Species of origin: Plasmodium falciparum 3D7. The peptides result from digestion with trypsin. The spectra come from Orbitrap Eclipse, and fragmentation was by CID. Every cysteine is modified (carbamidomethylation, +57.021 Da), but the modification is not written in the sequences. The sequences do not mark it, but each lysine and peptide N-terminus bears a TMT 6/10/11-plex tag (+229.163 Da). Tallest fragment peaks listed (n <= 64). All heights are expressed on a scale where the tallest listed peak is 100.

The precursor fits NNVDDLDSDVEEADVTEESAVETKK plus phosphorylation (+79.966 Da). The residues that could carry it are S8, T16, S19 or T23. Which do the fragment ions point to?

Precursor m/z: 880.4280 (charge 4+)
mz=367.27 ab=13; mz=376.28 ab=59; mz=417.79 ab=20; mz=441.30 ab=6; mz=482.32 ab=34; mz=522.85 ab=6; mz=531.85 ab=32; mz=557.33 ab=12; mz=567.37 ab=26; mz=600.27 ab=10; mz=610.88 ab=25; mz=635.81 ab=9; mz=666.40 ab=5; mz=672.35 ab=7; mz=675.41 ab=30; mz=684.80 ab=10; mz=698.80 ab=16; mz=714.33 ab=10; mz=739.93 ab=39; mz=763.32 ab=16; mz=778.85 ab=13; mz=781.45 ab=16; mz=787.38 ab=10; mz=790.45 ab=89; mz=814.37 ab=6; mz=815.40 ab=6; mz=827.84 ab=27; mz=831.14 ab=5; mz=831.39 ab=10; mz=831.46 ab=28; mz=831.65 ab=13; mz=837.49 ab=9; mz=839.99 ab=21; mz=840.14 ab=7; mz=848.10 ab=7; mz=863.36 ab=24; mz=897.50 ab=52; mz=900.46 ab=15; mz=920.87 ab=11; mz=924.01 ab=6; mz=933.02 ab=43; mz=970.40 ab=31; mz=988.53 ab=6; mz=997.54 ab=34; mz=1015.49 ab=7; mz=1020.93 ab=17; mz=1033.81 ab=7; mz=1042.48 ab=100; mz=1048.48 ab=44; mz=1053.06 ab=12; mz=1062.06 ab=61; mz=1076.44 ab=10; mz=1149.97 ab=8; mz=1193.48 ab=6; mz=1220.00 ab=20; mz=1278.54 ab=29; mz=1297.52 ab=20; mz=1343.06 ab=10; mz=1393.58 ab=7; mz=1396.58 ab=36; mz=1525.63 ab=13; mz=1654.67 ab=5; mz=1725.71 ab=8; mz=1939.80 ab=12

The site is S8, that is, NNVDDLDS(ph)DVEEADVTEESAVETKK. There is a fit between y10^2+ at 790.45, y12^2+ at 897.50 and y15^2+ at 1062.06 and S8, and none between y10^2+ at 790.45, y12^2+ at 897.50 and y15^2+ at 1062.06 and T16. For y10^2+ at 790.45, y12^2+ at 897.50 and y15^2+ at 1062.06, S8 gives a match and placement on S19 gives none. The site that agrees with y10^2+ at 790.45, y12^2+ at 897.50 and y15^2+ at 1062.06 is S8 and not T23.

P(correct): 99%
Identified fragments:
- 376.28: y1
- 367.27: y2^2+
- 417.79: y3^2+
- 482.32: y4^2+
- 531.85: y5^2+
- 567.37: y6^2+
- 610.88: y7^2+
- 675.41: y8^2+
- 739.93: y9^2+
- 790.45: y10^2+
- 839.99: y11^2+
- 897.50: y12^2+
- 933.02: y13^2+
- 997.54: y14^2+
- 1062.06: y15^2+
- 557.33: b3
- 672.35: b4
- 787.38: b5
- 900.46: b6
- 1015.49: b7
- 1297.52: b9
- 1396.58: b10
- 1525.63: b11
- 1654.67: b12
- 1725.71: b13
- 1939.80: b15
- 522.85: y5-H2O^2+
- 666.40: y8-H2O^2+
- 781.45: y10-H2O^2+
- 924.01: y13-H2O^2+
- 988.53: y14-H2O^2+
- 1053.06: y15-H2O^2+